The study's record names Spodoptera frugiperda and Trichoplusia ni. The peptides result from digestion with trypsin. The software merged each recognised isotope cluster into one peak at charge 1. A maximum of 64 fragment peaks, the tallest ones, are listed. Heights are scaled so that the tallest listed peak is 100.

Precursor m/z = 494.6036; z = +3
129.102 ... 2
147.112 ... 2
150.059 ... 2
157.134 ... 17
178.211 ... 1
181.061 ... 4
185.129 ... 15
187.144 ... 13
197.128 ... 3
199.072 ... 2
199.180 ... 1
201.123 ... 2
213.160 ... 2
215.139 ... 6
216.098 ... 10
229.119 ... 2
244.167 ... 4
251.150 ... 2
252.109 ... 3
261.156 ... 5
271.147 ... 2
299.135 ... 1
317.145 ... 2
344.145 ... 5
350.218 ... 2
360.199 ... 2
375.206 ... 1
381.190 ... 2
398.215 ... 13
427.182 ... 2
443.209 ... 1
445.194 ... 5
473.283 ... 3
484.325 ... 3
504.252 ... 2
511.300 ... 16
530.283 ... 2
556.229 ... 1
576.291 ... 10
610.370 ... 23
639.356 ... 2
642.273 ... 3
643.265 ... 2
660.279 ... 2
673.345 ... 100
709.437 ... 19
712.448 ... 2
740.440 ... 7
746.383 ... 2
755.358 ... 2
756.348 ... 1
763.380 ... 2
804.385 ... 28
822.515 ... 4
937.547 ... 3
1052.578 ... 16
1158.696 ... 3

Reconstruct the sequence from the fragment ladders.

The precursor is at m/z 494.6036, its charge is 3+, and its neutral mass is 1480.789 Da.

y series read C-terminus first; origin at water plus a proton (19.018):
y1 147.112: +128.094 = K
y2 261.156: +114.044 = N
y3 398.215: +137.059 = H
y4 511.300: +113.085 = L/I
y5 610.370: +99.070 = V
y6 709.437: +99.067 = V
y7 822.515: +113.078 = L/I
y8 937.547: +115.032 = D
y9 1052.578: +115.031 = D
End of the y ladder to MH+: 429.22 = an unassigned stretch

b ions read from the N-terminal end; the starting point is a proton (1.007):
b2 216.098: +215.091 = a mass that would fit N + T, or Q + S
b3 317.145: +101.047 = T
b? 660.279: +343.134 = an unassigned stretch

Joining the ladders at b 317.145 and y 1052.578: 113.08 = L/I

Putting the steps together: [215.091 Da]TLDDLVVLHNK. This is not a full sequence. Leu and Ile weigh the same, so both are written L.

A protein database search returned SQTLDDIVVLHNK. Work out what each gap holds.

215.091: SQ, 215.091 by calculation
The whole peptide comes to 1480.789 Da, against 1480.789 measured.

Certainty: 99%
Fragment annotation: {"147.112": "y1", "261.156": "y2", "398.215": "y3", "511.300": "y4", "610.370": "y5", "709.437": "y6", "822.515": "y7", "937.547": "y8", "1052.578": "y9", "216.098": "b2", "317.145": "b3", "660.279": "b6", "129.102": "y1-H2O", "381.190": "y3-NH3", "199.072": "b2-NH3", "299.135": "b3-H2O", "642.273": "b6-H2O", "643.265": "b6-NH3", "755.358": "b7-H2O", "756.348": "b7-NH3", "344.145": "int. LDD", "350.218": "int. VLH", "445.194": "int. TLDD"}